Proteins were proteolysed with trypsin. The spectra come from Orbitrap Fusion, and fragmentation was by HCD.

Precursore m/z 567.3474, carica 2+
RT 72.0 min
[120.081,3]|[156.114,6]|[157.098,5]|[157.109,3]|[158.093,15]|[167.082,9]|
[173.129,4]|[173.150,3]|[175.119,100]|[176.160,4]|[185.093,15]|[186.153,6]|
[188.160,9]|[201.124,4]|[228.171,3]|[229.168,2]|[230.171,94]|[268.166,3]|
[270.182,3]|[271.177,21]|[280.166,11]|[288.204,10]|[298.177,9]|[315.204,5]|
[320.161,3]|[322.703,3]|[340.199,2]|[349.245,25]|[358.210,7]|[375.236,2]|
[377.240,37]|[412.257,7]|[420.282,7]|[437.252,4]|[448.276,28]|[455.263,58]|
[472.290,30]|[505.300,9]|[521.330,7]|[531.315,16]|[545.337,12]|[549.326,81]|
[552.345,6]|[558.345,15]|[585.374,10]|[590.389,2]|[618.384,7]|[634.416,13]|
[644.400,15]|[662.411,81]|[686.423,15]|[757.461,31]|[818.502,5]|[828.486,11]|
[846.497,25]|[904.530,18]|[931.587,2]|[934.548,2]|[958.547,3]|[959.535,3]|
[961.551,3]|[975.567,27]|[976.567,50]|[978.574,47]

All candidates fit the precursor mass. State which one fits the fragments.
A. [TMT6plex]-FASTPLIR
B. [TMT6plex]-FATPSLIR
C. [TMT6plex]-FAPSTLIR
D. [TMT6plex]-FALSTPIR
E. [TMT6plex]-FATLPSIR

[TMT6plex]-FATLPSIR, listed as E. Ion matches (b and y): 7 for A, 9 for B, 8 for C, 7 for D and 12 for E.

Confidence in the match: 99%
Annotated peaks:
175.119	y1
230.171	whole tag
549.326	b3
662.411	b4
455.263	y4-NH3
377.240	b1
757.461	y7
472.290	y4
448.276	b2
846.497	b6
349.245	a1
271.177	y2-NH3
531.315	b3-H2O
158.093	y1-NH3
644.400	b4-H2O
185.093	int. PS
686.423	y6
558.345	p-H2O(2+)
634.416	a4
828.486	b6-H2O
280.166	int. LPS-H2O
288.204	y2
585.374	y5
167.082	int. PS-H2O
298.177	int. LPS
358.210	y3-NH3
420.282	a2
521.330	a3
818.502	a6
157.098	int. PS-CO
201.124	int. SI
173.129	int. SI-CO
120.081	F immonium
157.109	y1-H2O
375.236	y3